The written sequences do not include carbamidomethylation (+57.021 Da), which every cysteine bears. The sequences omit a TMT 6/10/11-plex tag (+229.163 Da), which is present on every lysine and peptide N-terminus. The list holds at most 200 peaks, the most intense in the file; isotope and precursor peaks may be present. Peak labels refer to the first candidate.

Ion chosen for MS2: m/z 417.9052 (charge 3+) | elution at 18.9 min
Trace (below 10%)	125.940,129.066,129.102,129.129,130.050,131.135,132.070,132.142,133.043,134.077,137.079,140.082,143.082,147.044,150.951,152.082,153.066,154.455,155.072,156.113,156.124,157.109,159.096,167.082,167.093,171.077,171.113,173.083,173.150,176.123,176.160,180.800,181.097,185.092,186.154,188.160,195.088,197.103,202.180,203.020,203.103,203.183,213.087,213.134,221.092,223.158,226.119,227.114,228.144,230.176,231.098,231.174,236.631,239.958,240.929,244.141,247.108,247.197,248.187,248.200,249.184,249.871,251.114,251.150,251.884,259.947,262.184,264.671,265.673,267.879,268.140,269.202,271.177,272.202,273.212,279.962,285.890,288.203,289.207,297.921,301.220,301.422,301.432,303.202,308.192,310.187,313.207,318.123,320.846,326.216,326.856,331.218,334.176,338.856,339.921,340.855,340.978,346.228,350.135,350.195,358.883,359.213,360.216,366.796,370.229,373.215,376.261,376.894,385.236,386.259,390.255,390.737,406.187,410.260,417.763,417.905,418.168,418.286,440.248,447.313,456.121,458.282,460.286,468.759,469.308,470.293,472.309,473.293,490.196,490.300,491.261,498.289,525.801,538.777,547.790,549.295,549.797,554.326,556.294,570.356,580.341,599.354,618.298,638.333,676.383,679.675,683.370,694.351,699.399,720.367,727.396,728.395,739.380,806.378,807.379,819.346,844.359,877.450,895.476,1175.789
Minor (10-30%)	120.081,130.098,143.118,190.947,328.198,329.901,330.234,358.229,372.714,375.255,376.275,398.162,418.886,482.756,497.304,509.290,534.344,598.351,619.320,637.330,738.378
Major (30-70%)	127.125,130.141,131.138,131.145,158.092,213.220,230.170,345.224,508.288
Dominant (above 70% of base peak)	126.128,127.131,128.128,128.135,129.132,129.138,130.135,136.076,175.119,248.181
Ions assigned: 175.12 [y1], 288.20 [y2], 345.22 [y3], 508.29 [y4], 637.33 [y5], 738.38 [y6], 358.23 [b1], 308.19 [b3++], 372.71 [b4++], 482.76 [b6++], 157.11 [y1-H2O], 158.09 [y1-NH3], 271.18 [y2-NH3], 328.20 [y3-NH3], 491.26 [y4-NH3], 619.32 [y5-H2O], 720.37 [y6-H2O], 877.45 [y7-NH3], 497.30 [b2-NH3], 598.35 [b3-NH3], 727.40 [b4-NH3], 417.91 [parent+++], 143.12 [int GL-CO], 171.11 [int GL], 203.10 [int TE-CO], 213.09 [int TE-H2O], 221.09 [int YG], 231.10 [int TE], 334.18 [int YGL], 350.14 [int EYG], 136.08 [Y immonium], 230.17 [intact tag], 126.13 [reporter], 127.13 [reporter], 127.13 [reporter], 128.13 [reporter], 128.14 [reporter], 129.13 [reporter], 129.13 [reporter], 129.14 [reporter], 130.14 [reporter], 130.14 [reporter], 131.14 [reporter], 131.14 [reporter], 131.15 [reporter], 132.14 [reporter M+1], 137.08 [Y immonium M+1], 159.10 [y1-NH3 M+1], 176.12 [y1 M+1], 231.17 [intact tag M+1], 289.21 [y2 M+1], 346.23 [y3 M+1], 373.22 [b4++ M+1], 509.29 [y4 M+1], 599.35 [b3-NH3 M+1], 638.33 [y5 M+1], 728.40 [b4-NH3 M+1], 739.38 [y6 M+1]
First choice: QRTEYGLR
ID confidence: 0.99
Molecular formula: C51[13C]4H91N16[15N]O16 | Intensity explained: 68% | Bond coverage: 7 of 7 | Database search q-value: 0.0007 | Species: Mus musculus | Neutral mass: 1250.694 Da | Residues the ladder does not order: none

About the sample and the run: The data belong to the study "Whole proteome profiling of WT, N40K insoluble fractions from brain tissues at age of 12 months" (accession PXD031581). Organism(s): Mus musculus. Experimental condition: run type: fraction series; material: hippocampus; time: 12 months of age; extract: RIPA-insoluble fraction (8 M urea, 2% SDS); tmt mix: wild type and N40K transgenic; fraction: 30. The digesting enzyme was trypsin. How were the spectra acquired? On Q Exactive HF, using HCD.